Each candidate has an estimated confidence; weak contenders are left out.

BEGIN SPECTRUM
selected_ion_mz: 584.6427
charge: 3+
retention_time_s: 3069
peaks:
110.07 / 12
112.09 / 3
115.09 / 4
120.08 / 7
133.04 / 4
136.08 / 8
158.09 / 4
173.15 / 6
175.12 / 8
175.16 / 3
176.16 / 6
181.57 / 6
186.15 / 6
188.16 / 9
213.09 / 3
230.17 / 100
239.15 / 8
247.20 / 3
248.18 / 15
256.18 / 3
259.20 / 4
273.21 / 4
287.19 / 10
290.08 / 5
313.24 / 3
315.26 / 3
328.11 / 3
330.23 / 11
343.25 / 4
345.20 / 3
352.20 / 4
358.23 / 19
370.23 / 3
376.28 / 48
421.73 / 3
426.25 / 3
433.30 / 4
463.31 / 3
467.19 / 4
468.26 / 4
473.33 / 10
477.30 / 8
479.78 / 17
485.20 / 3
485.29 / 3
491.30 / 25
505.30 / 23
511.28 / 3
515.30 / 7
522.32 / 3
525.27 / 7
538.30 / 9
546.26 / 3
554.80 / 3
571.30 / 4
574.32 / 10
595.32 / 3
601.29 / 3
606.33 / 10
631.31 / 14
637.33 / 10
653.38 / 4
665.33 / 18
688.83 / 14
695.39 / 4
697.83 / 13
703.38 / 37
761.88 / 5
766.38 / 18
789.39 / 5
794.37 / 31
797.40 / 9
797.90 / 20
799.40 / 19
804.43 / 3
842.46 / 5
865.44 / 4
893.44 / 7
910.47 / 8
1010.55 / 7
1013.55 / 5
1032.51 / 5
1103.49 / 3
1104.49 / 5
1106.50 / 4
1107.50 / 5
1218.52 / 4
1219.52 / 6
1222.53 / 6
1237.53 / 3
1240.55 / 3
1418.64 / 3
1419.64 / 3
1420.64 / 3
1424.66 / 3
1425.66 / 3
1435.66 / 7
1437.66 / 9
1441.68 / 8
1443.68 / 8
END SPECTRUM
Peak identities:
112.09: imm(R-NH3)
120.08: imm(F)
133.04: imm(C(cam))
230.17: intact tag
259.20: a1
287.19: b1
328.11: internal PDD
330.23: a2
352.20: y4(2+)
358.23: b2
376.28: y1
421.73: y5-NH3(2+)
468.26: internal VRPD
477.30: a3
479.78: y6(2+)
491.30: y2
505.30: b3
525.27: b7(2+)
606.33: y3
631.31: b9(2+)
637.33: a4
665.33: b4
688.83: b10(2+)
703.38: y4
766.38: a5
794.37: b5
842.46: y5-NH3
865.44: a6
893.44: b6
1032.51: b7-NH3
Peptide: (+229.16)-GAFC(+57.02)EVRPDDK(+229.16), very strong
Modifications: a TMT 6/10/11-plex tag on the N-terminus, carbamidomethylation on C4 and a TMT 6/10/11-plex tag on K11; Monoisotopic mass: 1750.9078 Da; Precursor error: -0.9 ppm; Cleavages seen: 10 of 10; Taxon: Mus musculus; Order not fixed by the main ion series: none

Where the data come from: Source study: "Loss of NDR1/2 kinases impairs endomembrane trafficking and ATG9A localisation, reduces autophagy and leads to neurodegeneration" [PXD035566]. Sampled organism(s): Mus musculus. The sample: strain: C57BL/6J background; material: hippocampus; time: postnatal day 20; extract: total proteome (phospho-enrichment flow-through), high-pH reversed-phase fraction; tmt mix: 5 control and 5 Ndr1/2 double knockout hippocampi; fraction: high-pH fraction 4. Peptides were produced with trypsin as the protease. The measurements used Orbitrap Eclipse as the mass spectrometer and HCD for fragmentation.